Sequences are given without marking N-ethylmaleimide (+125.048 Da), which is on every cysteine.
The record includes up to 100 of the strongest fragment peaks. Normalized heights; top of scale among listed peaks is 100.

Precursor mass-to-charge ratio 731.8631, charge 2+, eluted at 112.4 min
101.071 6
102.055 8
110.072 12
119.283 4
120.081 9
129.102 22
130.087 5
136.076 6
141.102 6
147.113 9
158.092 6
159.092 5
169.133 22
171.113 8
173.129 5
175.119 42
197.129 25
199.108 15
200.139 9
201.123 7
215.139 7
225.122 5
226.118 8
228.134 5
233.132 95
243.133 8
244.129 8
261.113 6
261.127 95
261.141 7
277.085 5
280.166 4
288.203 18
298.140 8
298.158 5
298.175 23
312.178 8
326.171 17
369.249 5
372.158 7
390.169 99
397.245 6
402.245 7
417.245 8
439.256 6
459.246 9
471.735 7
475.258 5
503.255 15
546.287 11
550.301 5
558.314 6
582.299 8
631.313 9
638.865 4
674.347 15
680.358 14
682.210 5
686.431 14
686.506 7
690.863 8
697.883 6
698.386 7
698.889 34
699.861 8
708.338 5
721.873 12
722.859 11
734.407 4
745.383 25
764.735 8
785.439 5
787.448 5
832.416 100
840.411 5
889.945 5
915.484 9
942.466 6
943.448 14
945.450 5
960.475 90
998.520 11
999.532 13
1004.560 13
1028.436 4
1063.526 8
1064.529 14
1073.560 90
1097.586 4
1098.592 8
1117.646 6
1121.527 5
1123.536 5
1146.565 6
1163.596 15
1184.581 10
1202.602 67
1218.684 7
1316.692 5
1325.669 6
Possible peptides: {"M[+15.9949]LELQSAQEELR": "very high, 99%"}
Formula: C60H103N17O23S | Monoisotopic mass: 1461.7133 Da | Precursor error: -1.2 ppm | Bond coverage: 10 of 11 | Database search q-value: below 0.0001 | Source protein: Protein lava lamp (lva, Q8MSS1) | Residues: 1005-1016 | Taxon: Drosophila melanogaster | Residues whose order the peaks leave open: M1-L2
Fragment annotation: y1 = 175.119, y2 = 288.203, y3 = 417.245, y4 = 546.287, y5 = 674.347, y6 = 745.383, y7 = 832.416, y8 = 960.475, y9 = 1073.560, y10 = 1202.602, b2 = 261.127, b3 = 390.169, b4 = 503.255, b5 = 631.313, y1-17 = 158.092, y8-18 = 942.466, y8-17 = 943.448, y8-18(2+) = 471.735, y10-18 = 1184.581, b2-64 = 197.129, b3-64 = 326.171, b3-18 = 372.158, b4-64 = 439.256, a2 = 233.132, a4 = 475.258, precursor-64(2+) = 699.861, precursor-18(2+) = 722.859, int. LE-28 = 215.139, int. LE-18 = 225.122, int. LE = 243.133, imm. Q = 101.071, imm. E = 102.055

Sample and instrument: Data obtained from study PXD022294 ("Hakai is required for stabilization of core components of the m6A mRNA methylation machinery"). Taxon: Drosophila melanogaster. Conditions of this sample: strain: S2R+; material: cells; genotype: control knockdown (lacZ dsRNA). The digest was prepared with trypsin. For these measurements the instrument was Q Exactive Plus and fragmentation was done by HCD.